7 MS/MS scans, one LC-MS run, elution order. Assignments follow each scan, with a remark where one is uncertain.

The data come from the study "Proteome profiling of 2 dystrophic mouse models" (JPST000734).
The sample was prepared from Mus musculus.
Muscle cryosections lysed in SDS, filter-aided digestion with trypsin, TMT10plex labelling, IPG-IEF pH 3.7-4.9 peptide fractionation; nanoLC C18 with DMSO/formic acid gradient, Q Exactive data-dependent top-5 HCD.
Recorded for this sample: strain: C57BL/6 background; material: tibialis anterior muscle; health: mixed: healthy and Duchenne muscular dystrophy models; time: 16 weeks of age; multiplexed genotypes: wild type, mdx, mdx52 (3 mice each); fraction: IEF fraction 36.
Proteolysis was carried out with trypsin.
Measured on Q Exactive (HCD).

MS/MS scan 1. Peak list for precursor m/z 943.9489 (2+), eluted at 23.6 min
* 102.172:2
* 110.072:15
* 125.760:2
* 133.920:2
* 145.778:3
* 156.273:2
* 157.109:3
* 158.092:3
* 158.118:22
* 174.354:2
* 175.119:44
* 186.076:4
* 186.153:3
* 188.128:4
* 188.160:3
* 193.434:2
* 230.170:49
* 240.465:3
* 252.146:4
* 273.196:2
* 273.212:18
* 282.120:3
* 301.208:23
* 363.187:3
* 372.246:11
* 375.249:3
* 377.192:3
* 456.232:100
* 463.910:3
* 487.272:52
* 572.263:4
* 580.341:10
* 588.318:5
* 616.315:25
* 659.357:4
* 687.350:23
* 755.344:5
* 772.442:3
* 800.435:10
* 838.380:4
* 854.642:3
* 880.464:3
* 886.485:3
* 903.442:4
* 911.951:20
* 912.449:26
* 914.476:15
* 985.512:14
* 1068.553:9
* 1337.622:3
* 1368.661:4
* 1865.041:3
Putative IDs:
#1 (+229.16)-AADEALNAM(+15.99)PSN(+0.98)GSHR | 0.90
Molecular formula: C73[13C]4H124N23[15N]O29S
From protein: Stromal interaction molecule 1 (Stim1, P70302)
Protein's organism: Mus musculus
Precursor neutral mass: 1885.883 Da
Residues the ladder does not order: P10-N12, G13-H15
Marked peaks: 110.07 imm(H) | 157.11 y1-H2O | 158.09 y1-NH3 | 175.12 y1 | 230.17 intact tag | 273.21 a1 | 282.12 GSH internal | 301.21 b1 | 372.25 b2 | 456.23 y4 | 487.27 b3 | 588.32 a4 | 616.32 b4 | 659.36 a5 | 687.35 b5 | 755.34 y7 | 772.44 a6 | 800.44 b6 | 838.38 y8-CH4SO | 886.49 a7 | 911.95 prec-CH4SO(2+) | 912.45 prec-CH4SO(2+) M+1 | 914.48 b7 | 985.51 b8 | 1068.55 b9-CH4SO

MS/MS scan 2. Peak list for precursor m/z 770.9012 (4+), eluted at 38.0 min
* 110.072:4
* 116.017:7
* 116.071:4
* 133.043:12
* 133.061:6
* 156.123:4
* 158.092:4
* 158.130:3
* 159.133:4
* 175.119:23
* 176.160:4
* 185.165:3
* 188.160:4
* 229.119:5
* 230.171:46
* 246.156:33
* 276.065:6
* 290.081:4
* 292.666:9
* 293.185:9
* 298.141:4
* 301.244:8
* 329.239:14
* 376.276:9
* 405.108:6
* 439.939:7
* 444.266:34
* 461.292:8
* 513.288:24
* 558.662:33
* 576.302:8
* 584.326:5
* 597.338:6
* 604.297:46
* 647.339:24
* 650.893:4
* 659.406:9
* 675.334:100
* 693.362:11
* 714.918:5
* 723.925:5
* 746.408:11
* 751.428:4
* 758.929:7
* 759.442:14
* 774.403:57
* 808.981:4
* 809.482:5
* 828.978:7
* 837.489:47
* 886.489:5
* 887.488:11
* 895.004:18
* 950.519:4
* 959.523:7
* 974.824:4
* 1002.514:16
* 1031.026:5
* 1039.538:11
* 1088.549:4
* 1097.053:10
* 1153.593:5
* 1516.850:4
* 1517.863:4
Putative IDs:
#1 (+229.16)-VDC(+57.02)AVLDC(+57.02)EDGVAENK(+229.16)K(+229.16)NEAR at M+1 | 0.99
Molecular formula: C119[13C]12H218N33[15N]3O44S2
From protein: Citramalyl-CoA lyase, mitochondrial (Clybl, Q8R4N0)
Protein's organism: Mus musculus
Precursor neutral mass: 3079.576 Da (M+1 peak)
Residues the ladder does not order: N15-E19
Marked peaks: 133.04 imm(C(cam)) | 158.09 y1-NH3 | 175.12 y1 | 229.12 LD internal | 230.17 intact tag | 246.16 y2 | 276.07 DC(+57.02) internal | 290.08 C(+57.02)E internal | 301.24 a1 | 329.24 b1 | 405.11 DC(+57.02)E internal | 439.94 y7(3+) | 444.27 b2 | 558.66 y11(3+) | 576.30 a3 | 604.30 b3 | 647.34 a4 | 650.89 y7-NH3(2+) | 659.41 y7(2+) | 675.33 b4 | 693.36 y14(3+) | 714.92 y8-H2O(2+) | 723.93 y8(2+) | 746.41 a5 | 759.44 y9(2+) | 774.40 b5 | 808.98 y10(2+) | 809.48 y10(2+) M+1 | 828.98 y11-NH3(2+) | 837.49 y11(2+) | 886.49 y12-NH3(2+) | 887.49 b6 | 895.00 y12(2+) | 950.52 y13-H2O(2+) | 959.52 y13(2+) | 1002.51 b7 | 1031.03 y14-NH3(2+) | 1039.54 y14(2+) | 1088.55 y15-NH3(2+) | 1097.05 y15(2+) | 1153.59 y16(2+)

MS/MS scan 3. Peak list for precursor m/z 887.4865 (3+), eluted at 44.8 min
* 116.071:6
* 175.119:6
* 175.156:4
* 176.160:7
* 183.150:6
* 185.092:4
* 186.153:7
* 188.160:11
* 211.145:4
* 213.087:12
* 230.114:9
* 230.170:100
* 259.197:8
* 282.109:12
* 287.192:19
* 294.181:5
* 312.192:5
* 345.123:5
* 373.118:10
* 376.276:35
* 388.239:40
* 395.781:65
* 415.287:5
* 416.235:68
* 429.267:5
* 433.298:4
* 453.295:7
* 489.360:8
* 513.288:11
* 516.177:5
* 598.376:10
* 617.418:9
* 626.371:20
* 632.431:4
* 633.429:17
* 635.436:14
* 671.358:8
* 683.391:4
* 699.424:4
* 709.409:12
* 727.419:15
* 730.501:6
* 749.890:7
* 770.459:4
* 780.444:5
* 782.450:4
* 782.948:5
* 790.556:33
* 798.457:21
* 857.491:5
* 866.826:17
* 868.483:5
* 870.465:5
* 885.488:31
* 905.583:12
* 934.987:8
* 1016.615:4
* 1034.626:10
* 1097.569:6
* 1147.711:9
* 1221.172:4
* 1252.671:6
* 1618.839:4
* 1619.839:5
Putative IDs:
#1 (+229.16)-GEPLTASPDC(+57.02)E(+14.02)IIEDGK(+229.16)K(+229.16) | 0.85
#2 something unlisted | 0.15
Molecular formula: C107[13C]12H197N24[15N]3O38S
From protein: Titin (Ttn, A2ASS6)
Protein's organism: Mus musculus
Precursor neutral mass: 2659.438 Da
Residues the ladder does not order: P8-D9, C10-I12, G16-K17
Marked peaks: 183.15 PL-CO internal | 185.09 SP internal | 211.15 PL internal | 213.09 PD internal | 230.17 intact tag | 259.20 a1 | 287.19 b1 | 294.18 PLT-H2O internal | 312.19 PLT internal | 373.12 PDC(+57.02) internal | 376.28 y1 | 388.24 a2 | 395.78 y3(2+) | 415.29 GK(+229.16) internal | 416.24 b2 | 453.30 y4(2+) | 513.29 b3 | 516.18 PDC(+57.02)E(+14.02) internal | 598.38 a4 | 626.37 b4 | 699.42 a5 | 709.41 b5-H2O | 727.42 b5 | 770.46 a6 | 780.44 b6-H2O | 782.45 y9(2+) | 782.95 y9(2+) M+1 | 790.56 y3 | 798.46 b6 | 857.49 a7 | 885.49 b7 | 905.58 y4 | 1016.62 y5-H2O | 1034.63 y5 | 1097.57 b9 | 1147.71 y6

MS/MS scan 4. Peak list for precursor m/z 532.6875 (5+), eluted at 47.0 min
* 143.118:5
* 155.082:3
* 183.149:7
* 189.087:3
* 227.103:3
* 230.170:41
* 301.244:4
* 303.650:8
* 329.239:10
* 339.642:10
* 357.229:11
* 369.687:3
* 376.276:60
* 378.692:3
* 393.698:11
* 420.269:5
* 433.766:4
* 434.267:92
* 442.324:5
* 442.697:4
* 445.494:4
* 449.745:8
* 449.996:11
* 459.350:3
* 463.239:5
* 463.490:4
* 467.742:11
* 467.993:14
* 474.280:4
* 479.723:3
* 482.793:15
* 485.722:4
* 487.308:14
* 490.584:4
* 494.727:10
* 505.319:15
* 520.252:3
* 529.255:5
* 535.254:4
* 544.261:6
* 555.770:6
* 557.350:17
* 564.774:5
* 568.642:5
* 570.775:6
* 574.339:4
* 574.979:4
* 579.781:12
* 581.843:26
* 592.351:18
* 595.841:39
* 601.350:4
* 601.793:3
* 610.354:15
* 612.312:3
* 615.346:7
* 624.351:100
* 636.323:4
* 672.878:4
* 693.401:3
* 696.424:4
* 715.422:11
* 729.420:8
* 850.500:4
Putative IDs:
#1 (+229.16)-VLDRPGPPEGPLAVSDVTSEK(+229.16) with a calcium ion in place of two protons (+37.947 Da) (unlocalised) | 0.90
From protein: Titin (Ttn, A2ASS6)
Protein's organism: Mus musculus
Precursor neutral mass: 2658.401 Da
Marked peaks: 155.08 PG internal | 189.09 TS internal | 227.10 PE internal | 230.17 intact tag | 301.24 a1 | 329.24 b1 | 357.23 b4(2+) | 376.28 y1 | 434.27 b6(2+) | 442.32 b2 | 474.28 b7-NH3(2+) | 482.79 b7(2+) | 487.31 y2-H2O | 505.32 y2 | 535.25 PGPPEG internal | 557.35 b3 | 574.34 y3-H2O | 592.35 y3 | 595.84 b9(2+) | 601.79 y9(2+) | 615.35 b10-H2O(2+) | 624.35 b10(2+) | 672.88 b11(2+) | 693.40 y4 | 696.42 b4-NH3 | 729.42 b12(2+) | 850.50 b6-NH3

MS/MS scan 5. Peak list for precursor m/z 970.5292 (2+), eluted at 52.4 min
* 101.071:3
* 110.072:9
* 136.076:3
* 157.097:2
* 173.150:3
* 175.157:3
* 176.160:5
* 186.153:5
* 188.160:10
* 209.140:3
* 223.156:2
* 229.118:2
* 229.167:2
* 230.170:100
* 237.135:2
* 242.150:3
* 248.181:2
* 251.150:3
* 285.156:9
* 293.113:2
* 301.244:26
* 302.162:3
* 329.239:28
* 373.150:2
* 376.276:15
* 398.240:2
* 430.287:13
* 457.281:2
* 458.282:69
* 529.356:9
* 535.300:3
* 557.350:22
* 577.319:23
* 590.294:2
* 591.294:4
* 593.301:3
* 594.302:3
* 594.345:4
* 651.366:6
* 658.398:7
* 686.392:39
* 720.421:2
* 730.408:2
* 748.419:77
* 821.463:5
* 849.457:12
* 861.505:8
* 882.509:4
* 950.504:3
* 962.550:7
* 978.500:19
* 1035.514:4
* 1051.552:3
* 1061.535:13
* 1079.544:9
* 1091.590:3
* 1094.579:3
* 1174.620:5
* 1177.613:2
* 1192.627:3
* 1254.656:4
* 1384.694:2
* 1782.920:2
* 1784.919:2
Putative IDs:
#1 (+229.16)-VEVEYETLPGW(+31.99)K(+229.16) | 0.90
Molecular formula: C84[13C]8H140N16[15N]2O27
From protein: Adenylosuccinate synthetase isozyme 1 (Adss1, P28650)
Protein's organism: Mus musculus
Precursor neutral mass: 1939.044 Da
Residues the ladder does not order: none
Marked peaks: 136.08 imm(Y) | 229.12 EV internal | 230.17 intact tag | 293.11 EY internal | 301.24 a1 | 329.24 b1 | 373.15 PGW(+31.99) internal | 376.28 y1 | 430.29 a2 | 458.28 b2 | 529.36 a3 | 557.35 b3 | 577.32 y2-NH3 | 594.35 y2 | 651.37 y3 | 658.40 a4 | 686.39 b4 | 730.41 y4-H2O | 748.42 y4 | 821.46 a5 | 849.46 b5 | 861.51 y5 | 950.50 a6 | 962.55 y6 | 978.50 b6 | 1051.55 a7 | 1061.54 b7-H2O | 1079.54 b7 | 1091.59 y7 | 1174.62 b8-H2O | 1192.63 b8 | 1254.66 y8

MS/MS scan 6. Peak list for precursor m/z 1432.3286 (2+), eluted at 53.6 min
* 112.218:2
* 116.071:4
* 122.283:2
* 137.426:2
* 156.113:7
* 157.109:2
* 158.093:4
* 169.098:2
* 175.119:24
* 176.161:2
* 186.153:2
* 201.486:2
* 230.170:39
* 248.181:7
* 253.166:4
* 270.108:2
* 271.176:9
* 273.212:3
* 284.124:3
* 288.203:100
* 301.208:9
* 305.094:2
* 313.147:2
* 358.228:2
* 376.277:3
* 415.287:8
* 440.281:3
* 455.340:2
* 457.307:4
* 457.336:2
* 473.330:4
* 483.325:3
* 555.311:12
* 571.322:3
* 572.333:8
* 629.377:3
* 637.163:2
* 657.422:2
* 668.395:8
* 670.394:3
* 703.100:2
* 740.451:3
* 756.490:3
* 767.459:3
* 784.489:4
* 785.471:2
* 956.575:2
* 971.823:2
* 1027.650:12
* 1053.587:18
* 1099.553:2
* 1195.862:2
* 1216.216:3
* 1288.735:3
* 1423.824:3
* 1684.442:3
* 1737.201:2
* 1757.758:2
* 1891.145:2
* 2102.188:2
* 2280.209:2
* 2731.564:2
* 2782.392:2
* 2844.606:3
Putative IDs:
#1 (+229.16)-ARDIVPGDIVEVAVGDK(+229.16)VPADIR at M+1 | 0.65
#2 (+229.16)-ARDIVPGDIVEVAVGDK(+229.16)VPADLR at M+1 | 0.25
These differ only by I and L, which have the same mass.
Precursor neutral mass: 2862.643 Da (M+1 peak)
Marked peaks (first sequence): 157.11 y1-H2O | 158.09 y1-NH3 | 169.10 PA internal | 175.12 y1 | 230.17 intact tag | 270.11 PGD internal | 271.18 y2-NH3 | 273.21 a1 | 284.12 PAD internal | 288.20 y2 | 301.21 b1 | 440.28 b2-NH3 | 457.31 b2 | 457.34 K(+229.16)V internal | 555.31 b3-NH3 | 571.32 y5 | 572.33 b3 | 668.40 b4-NH3 | 670.39 y6 | 756.49 a5 | 767.46 b5-NH3 | 784.49 b5 | 1027.65 y7 | 1053.59 b8

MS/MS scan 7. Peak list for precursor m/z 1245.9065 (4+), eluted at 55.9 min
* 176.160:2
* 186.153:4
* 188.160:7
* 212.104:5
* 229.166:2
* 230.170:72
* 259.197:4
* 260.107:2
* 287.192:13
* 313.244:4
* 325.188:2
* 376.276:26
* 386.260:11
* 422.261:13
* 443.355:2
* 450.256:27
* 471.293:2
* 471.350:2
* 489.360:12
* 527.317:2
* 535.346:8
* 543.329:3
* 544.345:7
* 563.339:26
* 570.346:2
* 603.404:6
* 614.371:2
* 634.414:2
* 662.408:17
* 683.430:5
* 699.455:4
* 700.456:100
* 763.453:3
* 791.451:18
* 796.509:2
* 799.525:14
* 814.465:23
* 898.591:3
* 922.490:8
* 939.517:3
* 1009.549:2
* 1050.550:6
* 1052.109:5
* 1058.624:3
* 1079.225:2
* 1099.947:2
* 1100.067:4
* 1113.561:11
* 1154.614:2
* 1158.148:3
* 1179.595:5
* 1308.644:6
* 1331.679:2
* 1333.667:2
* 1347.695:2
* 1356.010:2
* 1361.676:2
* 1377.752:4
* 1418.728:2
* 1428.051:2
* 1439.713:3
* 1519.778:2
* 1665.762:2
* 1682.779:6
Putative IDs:
#1 (+229.16)-GYIVEMQEEGTTDWK(+229.16)PVNEPDK(+229.16)LLTAC(+57.02)EC(+57.02)VVPNLK(+229.16) at M+1 | 0.80
#2 (+229.16)-GYIVEMQEEGTTDWK(+229.16)PVN(+0.98)EPDK(+229.16)LLTAC(+57.02)EC(+57.02)VVPNLK(+229.16) | 0.05
A deamidated peptide is hard to tell from a heavier isotope of the unmodified one.
From protein: Titin (Ttn, A2ASS6)
Protein's organism: Mus musculus
Precursor neutral mass: 4979.597 Da (M+1 peak)
Marked peaks (first sequence): 212.10 PN internal | 230.17 intact tag | 259.20 a1 | 260.11 MQ internal | 287.19 b1 | 325.19 PNL internal | 376.28 y1 | 422.26 a2 | 450.26 b2 | 471.35 y2-H2O | 489.36 y2 | 535.35 a3 | 544.35 WK(+229.16) internal | 563.34 b3 | 570.35 PDK(+229.16) internal | 603.40 y3 | 634.41 a4 | 662.41 b4 | 683.43 y4-NH3 | 700.46 y4 | 763.45 a5 | 791.45 b5 | 796.51 PDK(+229.16)LL internal | 799.53 y5 | 898.59 y6 | 922.49 b6 | 1050.55 b7 | 1052.11 y14(2+) | 1058.62 y7 | 1099.95 y22(3+) | 1113.56 b15(2+) | 1158.15 y16(2+) | 1179.60 b8 | 1308.64 b9 | 1347.70 y9 | 1377.75 y20(2+) | 1418.73 y10 | 1519.78 y11 | 1665.76 b13-NH3 | 1682.78 b13